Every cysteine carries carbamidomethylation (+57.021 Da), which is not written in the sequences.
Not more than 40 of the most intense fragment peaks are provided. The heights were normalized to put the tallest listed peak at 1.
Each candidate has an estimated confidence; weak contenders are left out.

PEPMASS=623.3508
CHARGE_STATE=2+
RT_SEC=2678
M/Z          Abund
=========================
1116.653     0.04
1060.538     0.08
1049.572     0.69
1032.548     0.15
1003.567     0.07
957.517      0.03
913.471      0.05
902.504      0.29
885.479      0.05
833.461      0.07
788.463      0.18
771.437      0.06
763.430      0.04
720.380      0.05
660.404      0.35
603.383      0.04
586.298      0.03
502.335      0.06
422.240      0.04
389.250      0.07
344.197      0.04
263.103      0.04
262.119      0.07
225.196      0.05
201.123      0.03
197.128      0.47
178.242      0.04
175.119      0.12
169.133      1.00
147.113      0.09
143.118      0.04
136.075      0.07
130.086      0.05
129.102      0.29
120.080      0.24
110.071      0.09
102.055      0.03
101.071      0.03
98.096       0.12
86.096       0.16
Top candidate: (+26)-AVFNQGTITIR
Probability: 0.80
Other possibilities: none of these - 0.20
Precursor neutral mass: 1244.687 Da
Labelled peaks:
mz,ion
169.133,a2
1049.572,y9
197.128,b2
660.404,y6
902.504,y8
120.080,Imm-F
788.463,y7
86.096,Imm-L/I
1032.548,y9-NH3
175.119,y1
389.250,y3
262.119,int FN
502.335,y4
771.437,y7-NH3
885.479,y8-NH3
344.197,b3
603.383,y5
101.071,Imm-Q
586.298,b5

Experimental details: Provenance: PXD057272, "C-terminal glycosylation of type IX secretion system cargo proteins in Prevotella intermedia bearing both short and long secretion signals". The sample comes from Prevotella intermedia ATCC 25611 = DSM 20706. Recorded for this sample: strain: ATCC 25611; medium: brain-heart infusion and tryptic soy broth with hemin, vitamin K and cysteine; time: 24 h growth. The digest was prepared with trypsin. Spectra from Orbitrap Fusion Lumos.